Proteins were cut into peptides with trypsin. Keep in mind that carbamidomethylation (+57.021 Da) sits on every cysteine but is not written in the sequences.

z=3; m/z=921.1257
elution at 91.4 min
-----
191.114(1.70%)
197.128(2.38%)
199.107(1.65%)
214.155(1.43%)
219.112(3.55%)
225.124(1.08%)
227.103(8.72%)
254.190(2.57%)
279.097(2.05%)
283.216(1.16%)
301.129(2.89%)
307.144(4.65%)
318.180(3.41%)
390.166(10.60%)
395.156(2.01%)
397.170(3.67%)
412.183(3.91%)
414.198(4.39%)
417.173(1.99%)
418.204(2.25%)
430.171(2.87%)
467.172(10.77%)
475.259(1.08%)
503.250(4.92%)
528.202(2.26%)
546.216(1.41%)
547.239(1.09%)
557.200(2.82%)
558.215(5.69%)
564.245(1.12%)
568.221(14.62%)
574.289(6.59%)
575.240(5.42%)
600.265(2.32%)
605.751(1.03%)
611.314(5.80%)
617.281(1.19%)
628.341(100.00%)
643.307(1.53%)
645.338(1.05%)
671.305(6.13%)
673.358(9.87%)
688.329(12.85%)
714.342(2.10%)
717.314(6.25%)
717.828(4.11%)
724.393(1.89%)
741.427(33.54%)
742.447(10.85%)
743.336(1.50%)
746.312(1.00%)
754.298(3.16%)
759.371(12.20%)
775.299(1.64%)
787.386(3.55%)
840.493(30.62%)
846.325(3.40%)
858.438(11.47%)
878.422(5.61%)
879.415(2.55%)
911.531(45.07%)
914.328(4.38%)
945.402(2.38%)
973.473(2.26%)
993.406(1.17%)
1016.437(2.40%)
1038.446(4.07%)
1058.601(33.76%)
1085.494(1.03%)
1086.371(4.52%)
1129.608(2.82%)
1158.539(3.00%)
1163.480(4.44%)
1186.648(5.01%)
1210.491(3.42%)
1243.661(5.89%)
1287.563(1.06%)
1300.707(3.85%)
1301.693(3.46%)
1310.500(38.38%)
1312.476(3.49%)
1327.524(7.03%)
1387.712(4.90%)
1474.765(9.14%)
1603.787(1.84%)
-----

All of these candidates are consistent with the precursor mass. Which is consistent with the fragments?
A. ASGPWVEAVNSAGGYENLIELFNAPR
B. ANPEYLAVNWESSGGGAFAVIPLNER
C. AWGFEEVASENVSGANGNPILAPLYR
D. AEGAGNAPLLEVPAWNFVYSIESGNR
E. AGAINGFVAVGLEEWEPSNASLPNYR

Option B. b and y ions matched in the spectrum: 1 for A, 18 for B, 0 for C, 1 for D and 0 for E.

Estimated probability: 0.99
Ion assignments: 199.11 -> int(PE-CO), 219.11 -> int(AF), 227.10 -> int(PE), 301.13 -> int(NW), 318.18 -> int(FAV), 390.17 -> int(PEY), 395.16 -> b4-NH3, 412.18 -> b4, 418.20 -> y3, 430.17 -> int(NWE), 503.25 -> int(PEYL), 558.22 -> b5-NH3, 574.29 -> int(PEYLA), 575.24 -> b5, 611.31 -> y5-NH3, 628.34 -> y5, 671.31 -> b6-NH3, 673.36 -> int(PEYLAV), 688.33 -> b6, 724.39 -> y6-NH3, 741.43 -> y6, 759.37 -> b7, 840.49 -> y7, 858.44 -> b8, 911.53 -> y8, 1058.60 -> y9, 1158.54 -> b10, 1186.65 -> y11, 1243.66 -> y12, 1300.71 -> y13, 1387.71 -> y14, 1474.77 -> y15, 1603.79 -> y16